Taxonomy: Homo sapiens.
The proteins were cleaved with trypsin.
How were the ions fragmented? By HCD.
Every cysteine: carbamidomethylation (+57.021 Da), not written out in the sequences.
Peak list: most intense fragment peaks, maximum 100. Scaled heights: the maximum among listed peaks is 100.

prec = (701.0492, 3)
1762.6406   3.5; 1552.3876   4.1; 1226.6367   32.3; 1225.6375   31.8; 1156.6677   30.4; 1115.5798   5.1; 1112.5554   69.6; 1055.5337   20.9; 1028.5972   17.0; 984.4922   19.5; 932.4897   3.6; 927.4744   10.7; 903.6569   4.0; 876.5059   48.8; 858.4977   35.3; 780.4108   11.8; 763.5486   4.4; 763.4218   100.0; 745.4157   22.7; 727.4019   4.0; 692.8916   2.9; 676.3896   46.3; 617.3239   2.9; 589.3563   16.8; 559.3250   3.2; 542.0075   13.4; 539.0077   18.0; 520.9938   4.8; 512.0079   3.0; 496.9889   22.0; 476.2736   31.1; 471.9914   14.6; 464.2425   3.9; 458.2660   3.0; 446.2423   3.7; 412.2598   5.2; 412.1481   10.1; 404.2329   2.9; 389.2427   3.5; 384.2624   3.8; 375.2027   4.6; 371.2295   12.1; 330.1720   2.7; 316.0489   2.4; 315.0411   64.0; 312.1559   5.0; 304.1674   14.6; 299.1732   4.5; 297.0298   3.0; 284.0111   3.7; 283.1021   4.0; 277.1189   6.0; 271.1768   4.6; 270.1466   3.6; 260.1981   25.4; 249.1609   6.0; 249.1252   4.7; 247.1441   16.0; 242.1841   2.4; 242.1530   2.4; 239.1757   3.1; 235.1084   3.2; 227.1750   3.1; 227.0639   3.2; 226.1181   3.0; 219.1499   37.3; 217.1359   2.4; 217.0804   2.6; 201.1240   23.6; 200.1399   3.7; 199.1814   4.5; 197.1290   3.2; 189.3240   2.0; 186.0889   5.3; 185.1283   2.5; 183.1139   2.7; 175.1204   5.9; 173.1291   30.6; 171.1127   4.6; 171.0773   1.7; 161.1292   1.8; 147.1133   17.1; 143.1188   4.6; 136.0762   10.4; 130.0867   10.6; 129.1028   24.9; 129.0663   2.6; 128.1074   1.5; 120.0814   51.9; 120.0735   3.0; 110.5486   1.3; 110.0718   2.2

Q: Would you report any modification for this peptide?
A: Yes, report cyclisation to pyroglutamate on the N-terminus.

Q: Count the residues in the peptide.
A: Its length is 20 residues.

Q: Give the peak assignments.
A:
120.08	F immonium
129.07	int(GA)
129.10	y1-H2O
130.09	y1-NH3
143.12	int(GL-CO)
147.11	y1
171.11	int(GL)
173.13	int(LS-CO)
183.11	int(LS-H2O)
186.09	int(GQ)
199.18	int(LL-CO)
201.12	int(LS)
219.15	int(VF-CO)
227.06	b2
227.18	int(LL)
242.15	int(QL)
247.14	int(VF)
260.20	y2
299.17	int(GQL)
304.17	int(VFG)
371.23	y3-H2O
375.20	int(VFGA)
389.24	y3
412.15	b4
458.27	y4-H2O
464.24	b8++
476.27	y4
559.33	y11++
589.36	y5
676.39	y6
745.42	y7-H2O
763.42	y7
780.41	b7
858.50	y8-H2O
876.51	y8
927.47	b8
984.49	b9
1028.60	y10-H2O
1055.53	b10
1112.56	b11
1156.67	y12-H2O
1225.64	b12
1226.64	b12 iso1

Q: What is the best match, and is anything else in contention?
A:
#1 (pyro)-QDGQLRVFGAGLLSSISELK	firm

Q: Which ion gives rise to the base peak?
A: The peak at m/z 763.4218 belongs to y7, i.e. the last 7 residues (SSISELK), charge 1+.